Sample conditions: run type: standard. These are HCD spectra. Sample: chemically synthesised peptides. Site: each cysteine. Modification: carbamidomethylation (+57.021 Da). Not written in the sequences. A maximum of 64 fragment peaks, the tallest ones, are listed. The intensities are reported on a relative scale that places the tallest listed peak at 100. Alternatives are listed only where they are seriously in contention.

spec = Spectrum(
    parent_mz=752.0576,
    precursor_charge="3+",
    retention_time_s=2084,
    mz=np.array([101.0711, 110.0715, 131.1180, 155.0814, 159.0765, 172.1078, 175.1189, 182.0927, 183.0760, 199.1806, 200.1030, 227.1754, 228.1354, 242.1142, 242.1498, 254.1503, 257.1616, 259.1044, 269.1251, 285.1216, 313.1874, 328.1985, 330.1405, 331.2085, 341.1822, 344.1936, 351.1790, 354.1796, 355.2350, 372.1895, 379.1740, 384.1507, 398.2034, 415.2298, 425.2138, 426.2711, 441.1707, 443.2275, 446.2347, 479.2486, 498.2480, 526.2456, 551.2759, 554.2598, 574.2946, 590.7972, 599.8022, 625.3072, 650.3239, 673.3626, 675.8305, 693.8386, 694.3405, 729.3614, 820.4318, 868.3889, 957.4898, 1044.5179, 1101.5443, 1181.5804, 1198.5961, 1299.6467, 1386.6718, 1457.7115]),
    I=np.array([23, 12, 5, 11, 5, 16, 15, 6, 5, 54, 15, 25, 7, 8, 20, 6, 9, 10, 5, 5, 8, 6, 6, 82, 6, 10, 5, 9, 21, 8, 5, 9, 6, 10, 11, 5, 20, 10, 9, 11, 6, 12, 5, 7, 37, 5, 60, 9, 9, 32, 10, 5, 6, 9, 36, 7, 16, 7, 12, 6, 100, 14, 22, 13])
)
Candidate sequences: {"LLQASGGGLASTPGSHFVGADGVR": "confident"}
Monoisotopic mass: 2253.1502 Da | Precursor error: +0.3 ppm | Matched intensity: 80% | Observed mass: 2253.151 Da
Peak identities:
mz,ion
101.0711,immonium Q
110.0715,immonium H
155.0814,internal-PG
159.0765,internal-AS
172.1078,internal-QA-CO
175.1189,y1
199.1806,a2
200.1030,internal-QA
227.1754,b2
228.1354,internal-GGL
242.1142,internal-PGS
242.1498,internal-LQ
257.1616,y2-NH3
259.1044,internal-SGGG
313.1874,internal-LQA
331.2085,y3
355.2350,b3
379.1740,internal-PGSH
426.2711,b4
446.2347,y4
479.2486,y9^2
551.2759,y11^2
574.2946,y6
590.7972,y12-H2O^2
599.8022,y12^2
625.3072,internal-PGSHFV
650.3239,y13^2
673.3626,y7
693.8386,y14^2
694.3405,y14^2 isotope
729.3614,y15^2
820.4318,y8
957.4898,y9
1044.5179,y10
1101.5443,y11
1181.5804,y12-NH3
1198.5961,y12
1299.6467,y13
1386.6718,y14
1457.7115,y15